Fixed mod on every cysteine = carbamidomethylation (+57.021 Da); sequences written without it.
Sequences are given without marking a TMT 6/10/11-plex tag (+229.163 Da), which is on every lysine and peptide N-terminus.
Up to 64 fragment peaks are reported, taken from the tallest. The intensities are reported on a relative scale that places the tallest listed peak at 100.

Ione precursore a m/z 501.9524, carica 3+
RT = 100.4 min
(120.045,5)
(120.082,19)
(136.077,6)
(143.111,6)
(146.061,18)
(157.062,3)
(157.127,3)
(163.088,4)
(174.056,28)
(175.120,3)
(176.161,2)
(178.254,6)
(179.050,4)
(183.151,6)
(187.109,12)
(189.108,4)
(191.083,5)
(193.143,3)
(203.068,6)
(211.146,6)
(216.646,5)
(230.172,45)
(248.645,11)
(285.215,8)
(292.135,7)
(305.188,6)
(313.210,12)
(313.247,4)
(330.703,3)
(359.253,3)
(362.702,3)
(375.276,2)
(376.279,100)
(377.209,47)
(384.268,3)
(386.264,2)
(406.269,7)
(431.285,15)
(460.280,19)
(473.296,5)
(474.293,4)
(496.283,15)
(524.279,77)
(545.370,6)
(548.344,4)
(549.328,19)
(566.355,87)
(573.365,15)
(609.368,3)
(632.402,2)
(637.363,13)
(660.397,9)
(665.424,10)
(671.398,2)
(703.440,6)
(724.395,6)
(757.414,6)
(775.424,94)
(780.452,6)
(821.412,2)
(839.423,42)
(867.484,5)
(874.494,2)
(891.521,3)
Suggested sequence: M[Oxidation]FLSDVW[Trp->Kynurenin]K (90%)
PTMs: oxidation on M1 and oxidation to kynurenine on W7 | Theoretical neutral mass: 1502.8209 Da | Explained intensity: 72% | Backbone bonds with an ion: 7 of 7 | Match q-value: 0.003 | Source protein: Rhamnan synthesis F (Dhaf_4462, B8FVR3) | Location: 145-152 | Observed mass: 1502.835 Da
Marked peaks: {"120.082": "imm(F)", "203.068": "int. SD", "230.172": "whole tag", "359.253": "y(1)-NH3", "376.279": "y(1)", "377.209": "b(1)", "460.280": "b(2)-CH4SO", "496.283": "a(2)", "524.279": "b(2)", "548.344": "y(2)-H2O", "549.328": "y(2)-NH3", "566.355": "y(2)", "573.365": "b(3)-CH4SO", "609.368": "a(3)", "637.363": "b(3)", "660.397": "b(4)-CH4SO", "665.424": "y(3)", "724.395": "b(4)", "775.424": "b(5)-CH4SO", "780.452": "y(4)", "821.412": "b(5)-H2O", "839.423": "b(5)", "867.484": "y(5)", "874.494": "b(6)-CH4SO"}

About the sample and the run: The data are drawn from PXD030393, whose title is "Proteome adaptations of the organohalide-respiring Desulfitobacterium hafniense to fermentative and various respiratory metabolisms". Organism(s): Desulfitobacterium hafniense DCB-2. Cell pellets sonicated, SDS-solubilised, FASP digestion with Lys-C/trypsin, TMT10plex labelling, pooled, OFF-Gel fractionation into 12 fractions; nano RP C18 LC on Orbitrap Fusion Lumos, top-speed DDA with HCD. Cleaved with trypsin. Data were collected with HCD fragmentation on Orbitrap Fusion Lumos.